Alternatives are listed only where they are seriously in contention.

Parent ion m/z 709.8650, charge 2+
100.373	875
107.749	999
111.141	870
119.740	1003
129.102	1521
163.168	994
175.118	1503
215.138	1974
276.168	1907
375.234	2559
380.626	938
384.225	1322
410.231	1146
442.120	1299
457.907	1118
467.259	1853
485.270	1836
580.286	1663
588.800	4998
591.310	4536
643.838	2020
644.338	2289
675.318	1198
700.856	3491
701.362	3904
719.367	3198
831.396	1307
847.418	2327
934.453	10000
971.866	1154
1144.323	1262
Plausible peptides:
1. EIK[GG]SQQSEVTR: 99%
Chemical formula: C57H99N19O23 | Mass error: -0.5 ppm | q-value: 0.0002
Fragment assignments: 175.118 -> y1; 215.138 -> a2; 276.168 -> y2; 375.234 -> y3; 467.259 -> b3-H2O; 485.270 -> b3; 580.286 -> y9-NH3++; 588.800 -> y9++; 591.310 -> y5; 700.856 -> p-H2O++; 701.362 -> p-H2O++ 13C; 719.367 -> y6; 847.418 -> y7; 934.453 -> y8

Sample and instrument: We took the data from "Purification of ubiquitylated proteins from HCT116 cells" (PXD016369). In terms of species, the sample is from Homo sapiens. Urea lysis with bortezomib; ubiquitylated proteins captured with biotinylated TR-TUBE and streptavidin beads, trypsin digestion, K-ε-GG antibody enrichment of di-Gly peptides, SDB/GC desalting; label-free LC-MS/MS on Q Exactive. The sample: strain: HCT116; material: cells; health: colon carcinoma; treatment: untreated; dose: 0 M; time: 0 min; extract: di-Gly peptide enrichment of TUBE-captured ubiquitylated proteins. The protease used was trypsin. The mass spectrometer was Q Exactive.